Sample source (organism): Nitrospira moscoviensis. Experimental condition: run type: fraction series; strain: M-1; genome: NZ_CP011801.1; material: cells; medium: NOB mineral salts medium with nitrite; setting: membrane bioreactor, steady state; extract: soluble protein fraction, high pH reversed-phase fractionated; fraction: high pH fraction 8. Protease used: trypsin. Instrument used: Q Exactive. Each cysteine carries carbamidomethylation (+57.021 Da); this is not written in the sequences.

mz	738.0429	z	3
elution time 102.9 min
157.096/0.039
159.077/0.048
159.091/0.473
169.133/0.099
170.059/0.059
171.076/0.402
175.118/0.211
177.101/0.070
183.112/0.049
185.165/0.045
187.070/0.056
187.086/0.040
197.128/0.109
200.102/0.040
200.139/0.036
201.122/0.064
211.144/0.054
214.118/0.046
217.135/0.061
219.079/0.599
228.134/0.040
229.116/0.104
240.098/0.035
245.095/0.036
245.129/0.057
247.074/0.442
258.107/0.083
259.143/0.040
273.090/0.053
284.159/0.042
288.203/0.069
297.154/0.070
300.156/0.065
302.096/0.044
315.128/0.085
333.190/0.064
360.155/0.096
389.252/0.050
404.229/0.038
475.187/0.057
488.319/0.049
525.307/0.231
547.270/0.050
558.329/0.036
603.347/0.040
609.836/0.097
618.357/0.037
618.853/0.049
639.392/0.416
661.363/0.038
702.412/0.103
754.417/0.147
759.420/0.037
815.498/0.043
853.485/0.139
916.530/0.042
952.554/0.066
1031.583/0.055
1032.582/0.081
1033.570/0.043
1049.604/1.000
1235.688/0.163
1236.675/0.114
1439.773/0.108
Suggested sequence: DMLDAAGVGFWPVVDHLTLR
Assignment confidence: high
Runners-up: -
Molecular formula: C101H154N26O28S; Theoretical neutral mass: 2211.1147 Da; Precursor error: -3.5 ppm; Bonds covered: 13 of 19; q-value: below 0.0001; Species: Nitrospira moscoviensis; Residues whose order the peaks leave open: D1-M2, A5-V8, G9-F10, H16-L17
Annotation: 157.10 internal GV; 159.08 internal DA-CO; 159.09 immonium W; 169.13 internal PV-CO; 175.12 y1; 187.07 internal DA; 197.13 internal PV; 200.10 internal AAG; 201.12 internal LD-CO; 214.12 internal GVG; 217.14 internal ML-CO; 219.08 a2; 228.13 internal AGV; 229.12 internal LD; 245.13 internal ML; 247.07 b2; 258.11 internal DAA; 288.20 y2; 300.16 internal LDA; 315.13 internal DAAG; 360.16 b3; 389.25 y3; 475.19 b4; 525.31 y9++; 609.84 y10-NH3++; 639.39 y5; 661.36 internal PVVDHL; 754.42 y6; 853.49 y7; 952.55 y8; 1032.58 y9-NH3; 1049.60 y9; 1235.69 y10; 1439.77 y12